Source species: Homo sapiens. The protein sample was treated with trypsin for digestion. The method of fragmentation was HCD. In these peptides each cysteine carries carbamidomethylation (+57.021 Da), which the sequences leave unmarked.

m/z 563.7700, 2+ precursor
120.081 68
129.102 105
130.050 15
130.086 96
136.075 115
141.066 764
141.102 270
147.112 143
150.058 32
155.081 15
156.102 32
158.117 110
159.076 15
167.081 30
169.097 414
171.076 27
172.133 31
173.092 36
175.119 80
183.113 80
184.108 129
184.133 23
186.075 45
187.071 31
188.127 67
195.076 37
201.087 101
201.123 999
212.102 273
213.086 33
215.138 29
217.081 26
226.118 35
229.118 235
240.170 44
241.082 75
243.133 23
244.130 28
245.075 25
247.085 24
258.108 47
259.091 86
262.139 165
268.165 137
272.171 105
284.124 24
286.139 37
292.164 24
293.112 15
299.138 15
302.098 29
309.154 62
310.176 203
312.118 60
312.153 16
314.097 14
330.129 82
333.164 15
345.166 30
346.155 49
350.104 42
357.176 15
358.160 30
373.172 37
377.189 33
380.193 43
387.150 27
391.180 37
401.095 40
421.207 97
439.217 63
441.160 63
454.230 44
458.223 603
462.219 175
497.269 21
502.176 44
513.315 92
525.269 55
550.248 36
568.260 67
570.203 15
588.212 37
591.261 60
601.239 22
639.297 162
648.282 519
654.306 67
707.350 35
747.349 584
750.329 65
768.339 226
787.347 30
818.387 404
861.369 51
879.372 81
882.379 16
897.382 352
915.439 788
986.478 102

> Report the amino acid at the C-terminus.
Lysine [K].

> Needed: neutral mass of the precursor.
Result 1125.525 Da; calc: (m/z − 1.00728) × 2.

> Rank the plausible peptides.
1) [Carbamyl]-PAPAVGEAEDK - 99%

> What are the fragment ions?
- y(9), 915.439
- b(1), 141.066
- y(9)^2, 458.223
- y(7), 747.349
- y(6), 648.282
- internal-AP, 169.097
- y(8), 818.387
- b(2), 212.102
- internal-AP-CO, 141.102
- y(4), 462.219
- y(2), 262.139
- y(1), 147.112
- internal-PAV, 268.165
- a(2), 184.108
- y(1)-H2O, 129.102
- y(10), 986.478
- internal-EA, 201.087
- y(1)-NH3, 130.086
- internal-EAE, 330.129
- b(3), 309.154
- y(5), 591.261
- internal-EAE-H2O, 312.118
- internal-PAVGEA, 525.269
- internal-GEA, 258.108
- internal-PAVGE, 454.230
- b(4), 380.193
- internal-VGE, 286.139
- y(3)-H2O, 373.172
- y(3), 391.180
- internal-EA-CO, 173.092
- internal-GE, 187.071
- y(2)-H2O, 244.130
- internal-GEAE, 387.150
- internal-ED-CO, 217.081
- internal-ED, 245.075
- internal-GE-CO, 159.076
- internal-AVGE, 357.176

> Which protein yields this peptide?
Y-box-binding protein 3 (YBX3, P16989), residues 301 to 311.

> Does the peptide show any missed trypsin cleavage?
No site was missed.

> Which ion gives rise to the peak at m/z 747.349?
mz=747.349; ion=y(7); description=the last 7 residues (VGEAEDK), charge 1+

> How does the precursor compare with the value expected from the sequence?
-4.2 ppm, based on a calculated m/z of 563.7724.